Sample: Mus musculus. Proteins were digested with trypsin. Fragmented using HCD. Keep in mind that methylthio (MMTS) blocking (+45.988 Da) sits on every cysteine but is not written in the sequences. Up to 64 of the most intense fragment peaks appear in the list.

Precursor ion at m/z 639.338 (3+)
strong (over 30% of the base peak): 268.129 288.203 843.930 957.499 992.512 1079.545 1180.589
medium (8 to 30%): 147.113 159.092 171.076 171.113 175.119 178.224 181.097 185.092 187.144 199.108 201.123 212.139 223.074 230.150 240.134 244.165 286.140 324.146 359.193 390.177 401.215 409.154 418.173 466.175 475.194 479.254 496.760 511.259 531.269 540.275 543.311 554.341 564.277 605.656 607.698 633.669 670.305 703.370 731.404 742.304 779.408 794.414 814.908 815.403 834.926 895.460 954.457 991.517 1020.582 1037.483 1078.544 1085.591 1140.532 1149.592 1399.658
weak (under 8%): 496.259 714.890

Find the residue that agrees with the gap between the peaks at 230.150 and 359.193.
The step is 129.043; glutamate (E) has residue mass 129.043 and matches it.

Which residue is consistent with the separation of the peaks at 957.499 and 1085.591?
Observed 128.092, residue mass 128.095, matched to lysine (K).

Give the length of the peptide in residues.
16 residues.

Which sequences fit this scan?
TKEEETLKPESQLDLR (prob. 0.99)

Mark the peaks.
y1 175.119, b2-H2O 212.139, b2 230.150, y2 288.203, b3 359.193, y8++ 479.254, y15+++ 605.656, internal PESQLD 670.305, y12++ 714.890, y6 731.404, y13++ 779.408, b14++ 814.908, b14++ M+1 815.403, y14-H2O++ 834.926, y14++ 843.930, y8 957.499, y9 1085.591